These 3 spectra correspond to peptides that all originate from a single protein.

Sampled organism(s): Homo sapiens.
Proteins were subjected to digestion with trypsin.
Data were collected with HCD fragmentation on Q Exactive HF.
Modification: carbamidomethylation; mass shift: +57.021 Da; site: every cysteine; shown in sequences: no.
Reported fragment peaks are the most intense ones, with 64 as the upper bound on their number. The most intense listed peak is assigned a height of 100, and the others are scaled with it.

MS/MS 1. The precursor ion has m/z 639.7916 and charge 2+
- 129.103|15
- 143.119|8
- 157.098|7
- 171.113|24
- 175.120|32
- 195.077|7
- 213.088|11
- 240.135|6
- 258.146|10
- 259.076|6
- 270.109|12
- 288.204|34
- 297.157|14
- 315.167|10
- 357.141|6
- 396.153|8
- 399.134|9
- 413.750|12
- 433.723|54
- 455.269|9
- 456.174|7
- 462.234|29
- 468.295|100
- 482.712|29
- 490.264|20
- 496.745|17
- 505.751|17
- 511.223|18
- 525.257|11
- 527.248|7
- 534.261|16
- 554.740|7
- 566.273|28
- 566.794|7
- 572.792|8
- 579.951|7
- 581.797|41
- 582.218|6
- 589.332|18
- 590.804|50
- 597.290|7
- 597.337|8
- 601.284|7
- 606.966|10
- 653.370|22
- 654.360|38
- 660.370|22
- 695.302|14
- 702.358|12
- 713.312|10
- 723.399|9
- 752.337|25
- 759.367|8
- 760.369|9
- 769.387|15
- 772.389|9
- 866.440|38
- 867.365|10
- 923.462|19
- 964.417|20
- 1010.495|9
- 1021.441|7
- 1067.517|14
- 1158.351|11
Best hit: LGSGPDGEPT(ph)IR
How sure: 0.99
Annotated peaks: a(2)+ = 143.119, b(2)+ = 171.113, y(1)+ = 175.120, internal PD = 213.088, b(3)-H2O+ = 240.135, b(3)+ = 258.146, internal GPD = 270.109, y(2)+ = 288.204, b(4)-H2O+ = 297.157, b(4)+ = 315.167, internal SGPD = 357.141, y(8)-H3PO4++ = 433.723, y(9)-H3PO4++ = 462.234, y(4)-H3PO4+ = 468.295, y(8)++ = 482.712, y(10)-H3PO4++ = 505.751, y(9)++ = 511.223, b(6)+ = 527.248, y(11)-H3PO4++ = 534.261, y(10)++ = 554.740, y(4)+ = 566.273, p-H3PO4++ = 590.804, y(5)-H3PO4+ = 597.337, y(6)-H3PO4+ = 654.360, b(8)+ = 713.312, y(6)+ = 752.337, y(7)-H3PO4+ = 769.387, y(8)-H3PO4+ = 866.440, y(7)+ = 867.365, y(9)-H3PO4+ = 923.462, y(8)+ = 964.417, y(10)-H3PO4+ = 1010.495, y(9)+ = 1021.441, y(11)-H3PO4+ = 1067.517

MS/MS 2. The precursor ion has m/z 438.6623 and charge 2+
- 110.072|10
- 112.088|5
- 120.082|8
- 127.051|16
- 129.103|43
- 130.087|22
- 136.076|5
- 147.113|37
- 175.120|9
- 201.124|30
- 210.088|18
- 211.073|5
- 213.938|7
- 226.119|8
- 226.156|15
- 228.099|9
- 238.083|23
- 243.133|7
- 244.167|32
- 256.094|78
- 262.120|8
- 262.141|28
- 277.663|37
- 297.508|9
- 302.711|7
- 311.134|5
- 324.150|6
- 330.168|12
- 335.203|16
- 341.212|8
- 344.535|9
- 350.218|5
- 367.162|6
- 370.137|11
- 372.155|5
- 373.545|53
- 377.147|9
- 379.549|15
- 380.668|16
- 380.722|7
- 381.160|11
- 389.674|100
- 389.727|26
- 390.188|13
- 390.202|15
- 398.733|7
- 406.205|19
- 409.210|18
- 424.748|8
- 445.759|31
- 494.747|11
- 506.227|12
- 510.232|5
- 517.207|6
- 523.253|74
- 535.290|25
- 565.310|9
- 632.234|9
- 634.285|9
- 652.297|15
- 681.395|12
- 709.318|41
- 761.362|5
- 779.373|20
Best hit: S(ph)GENFDK
How sure: 0.99
Annotated peaks: imm(F) = 120.082, b(2)-H3PO4+ = 127.051, y(1)-H2O+ = 129.103, y(1)-NH3+ = 130.087, y(1)+ = 147.113, b(3)-H3PO4+ = 256.094, internal NF = 262.120, y(2)+ = 262.141, b(4)-H3PO4+ = 370.137, internal NFD = 377.147, p-H3PO4++ = 389.674, y(3)+ = 409.210, y(4)-NH3+ = 506.227, b(5)-H3PO4+ = 517.207, y(4)+ = 523.253, b(6)-H3PO4+ = 632.234, y(5)-H2O+ = 634.285, y(5)+ = 652.297, y(6)+ = 709.318

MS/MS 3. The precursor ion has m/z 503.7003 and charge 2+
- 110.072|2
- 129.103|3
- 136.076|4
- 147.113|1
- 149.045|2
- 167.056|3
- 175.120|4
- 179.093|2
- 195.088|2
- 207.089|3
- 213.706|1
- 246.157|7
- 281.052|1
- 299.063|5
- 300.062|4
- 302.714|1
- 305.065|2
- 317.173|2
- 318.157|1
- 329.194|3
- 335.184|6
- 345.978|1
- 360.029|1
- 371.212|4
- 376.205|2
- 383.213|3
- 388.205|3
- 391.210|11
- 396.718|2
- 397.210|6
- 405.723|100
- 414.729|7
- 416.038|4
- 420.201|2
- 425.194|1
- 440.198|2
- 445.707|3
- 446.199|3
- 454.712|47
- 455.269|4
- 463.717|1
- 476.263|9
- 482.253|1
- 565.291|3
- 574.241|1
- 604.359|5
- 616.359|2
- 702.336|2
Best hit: S(ph)HKFT(ph)AR
How sure: 0.99
Annotated peaks: imm(H) = 110.072, y(1)+ = 175.120, b(2)-H3PO4+ = 207.089, y(2)+ = 246.157, b(2)+ = 305.065, y(3)-H3PO4+ = 329.194, b(3)-H3PO4+ = 335.184, y(6)-H3PO4++ = 371.212, y(6)++ = 420.201, p-H3PO4++ = 454.712, y(4)-H3PO4+ = 476.263, b(4)-H3PO4+ = 482.253, y(4)+ = 574.241, y(5)-H3PO4+ = 604.359, y(5)+ = 702.336

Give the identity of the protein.
Protein kinase C gamma type (PRKCG, P05129).

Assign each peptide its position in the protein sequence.
SHKFTAR (35-41), LGSGPDGEPTIR (598-609), SGENFDK (639-645).

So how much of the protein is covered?
The peptides include 26 of the 697 residues of the protein (4%).